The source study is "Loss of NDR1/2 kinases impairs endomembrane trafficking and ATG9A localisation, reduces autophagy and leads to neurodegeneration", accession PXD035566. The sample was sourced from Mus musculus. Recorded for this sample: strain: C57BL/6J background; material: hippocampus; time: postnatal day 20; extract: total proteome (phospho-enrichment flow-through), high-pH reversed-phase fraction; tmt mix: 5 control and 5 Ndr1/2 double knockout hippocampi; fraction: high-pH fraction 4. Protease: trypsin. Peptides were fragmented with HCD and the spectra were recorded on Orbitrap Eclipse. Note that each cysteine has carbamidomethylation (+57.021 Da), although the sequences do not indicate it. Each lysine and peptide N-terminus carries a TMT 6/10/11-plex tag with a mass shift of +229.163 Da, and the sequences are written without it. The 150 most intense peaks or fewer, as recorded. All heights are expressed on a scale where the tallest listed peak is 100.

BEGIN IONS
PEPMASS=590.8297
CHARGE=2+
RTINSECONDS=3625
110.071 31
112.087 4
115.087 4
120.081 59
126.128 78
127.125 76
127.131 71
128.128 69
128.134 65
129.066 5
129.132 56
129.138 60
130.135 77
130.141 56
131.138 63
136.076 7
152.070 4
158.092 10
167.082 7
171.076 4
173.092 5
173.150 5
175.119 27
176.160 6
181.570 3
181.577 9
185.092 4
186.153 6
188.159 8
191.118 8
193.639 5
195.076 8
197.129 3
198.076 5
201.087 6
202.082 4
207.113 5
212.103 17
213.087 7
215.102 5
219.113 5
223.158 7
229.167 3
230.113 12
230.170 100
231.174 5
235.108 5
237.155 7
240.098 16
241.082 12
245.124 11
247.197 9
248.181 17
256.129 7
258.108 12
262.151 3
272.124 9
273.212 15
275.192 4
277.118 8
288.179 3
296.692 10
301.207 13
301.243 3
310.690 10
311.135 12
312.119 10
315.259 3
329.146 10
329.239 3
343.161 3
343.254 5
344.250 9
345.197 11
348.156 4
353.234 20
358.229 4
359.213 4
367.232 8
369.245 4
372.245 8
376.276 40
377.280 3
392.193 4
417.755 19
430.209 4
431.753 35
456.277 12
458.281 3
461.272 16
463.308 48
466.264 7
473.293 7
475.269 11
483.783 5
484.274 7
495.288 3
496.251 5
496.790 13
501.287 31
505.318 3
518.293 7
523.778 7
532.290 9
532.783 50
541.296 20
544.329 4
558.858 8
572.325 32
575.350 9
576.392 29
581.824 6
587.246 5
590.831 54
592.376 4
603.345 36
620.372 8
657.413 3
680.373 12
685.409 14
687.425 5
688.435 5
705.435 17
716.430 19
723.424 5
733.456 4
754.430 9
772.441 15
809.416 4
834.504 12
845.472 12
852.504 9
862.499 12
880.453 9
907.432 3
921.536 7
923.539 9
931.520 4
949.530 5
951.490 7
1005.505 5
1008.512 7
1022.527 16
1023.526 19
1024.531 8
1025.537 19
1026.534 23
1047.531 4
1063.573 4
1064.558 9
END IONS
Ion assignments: 175.119 (y1 +R); 262.151 (y2 +S); 496.251 (y4 +SF); 680.373 (y6 +AI); 809.416 (y7 +E); 880.453 (y8 +A); 301.207 (b1 +A); 372.245 (b2 +A); 501.287 (b3 +E); 572.325 (b4 +A); 685.409 (b5 +I); 772.441 (b6 +S); 158.092 (y1-NH3); 245.124 (y2-NH3); 392.193 (y3-NH3); 754.430 (b6-H2O); 273.212 (a1); 344.250 (a2); 473.293 (a3); 544.329 (a4); 657.413 (a5); 581.824 (precursor-H2O(2+)); 590.831 (precursor(2+)); 272.124 (AEA internal); 112.087 (Imm-R-NH3); 120.081 (Imm-F); 230.170 (cleaved tag); 126.128 (tag reporter); 127.125 (tag reporter); 127.131 (tag reporter); 128.128 (tag reporter); 128.134 (tag reporter); 129.132 (tag reporter); 129.138 (tag reporter); 130.135 (tag reporter); 130.141 (tag reporter); 131.138 (tag reporter); 231.174 (cleaved tag 13C)
Peptide call: AAEAISFSR
ID confidence: 99%
Competing matches: none
PTMs: only the fixed ones; Explained intensity: 51%; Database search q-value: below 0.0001; From protein: Mitochondrial inner membrane m-AAA protease component paraplegin (Spg7, Q3ULF4); Location: 634-642; Species: Mus musculus